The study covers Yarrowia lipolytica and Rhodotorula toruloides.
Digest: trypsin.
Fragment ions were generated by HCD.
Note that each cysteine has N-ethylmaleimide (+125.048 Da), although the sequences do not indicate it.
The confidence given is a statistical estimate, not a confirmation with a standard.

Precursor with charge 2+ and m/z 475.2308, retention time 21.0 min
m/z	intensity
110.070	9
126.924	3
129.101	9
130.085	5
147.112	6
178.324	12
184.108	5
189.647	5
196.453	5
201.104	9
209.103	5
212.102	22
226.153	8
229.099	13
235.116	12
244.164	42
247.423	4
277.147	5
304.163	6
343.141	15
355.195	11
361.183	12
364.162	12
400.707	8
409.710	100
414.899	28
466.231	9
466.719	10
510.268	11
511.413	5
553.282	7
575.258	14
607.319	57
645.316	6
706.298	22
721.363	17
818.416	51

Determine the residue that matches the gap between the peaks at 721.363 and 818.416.
Observed 97.053, residue mass 97.053, matched to proline (P).

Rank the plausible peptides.
1. MPNPHEPK | 99%

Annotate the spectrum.
110.070  Imm-H
129.101  y(1)-H2O
130.085  y(1)-NH3
147.112  y(1)
184.108  internal-PN-CO
201.104  a(2)
212.102  internal-PN
226.153  y(2)-H2O
229.099  b(2)
235.116  internal-PH
244.164  y(2)
304.163  y(5)++
343.141  b(3)
355.195  y(3)-H2O
361.183  y(6)++
364.162  internal-PHE
400.707  y(7)-H2O++
409.710  y(7)++
466.231  prec-H2O++
466.719  prec-NH3++
510.268  y(4)
575.258  internal-PNPHE
607.319  y(5)
706.298  b(6)
721.363  y(6)
818.416  y(7)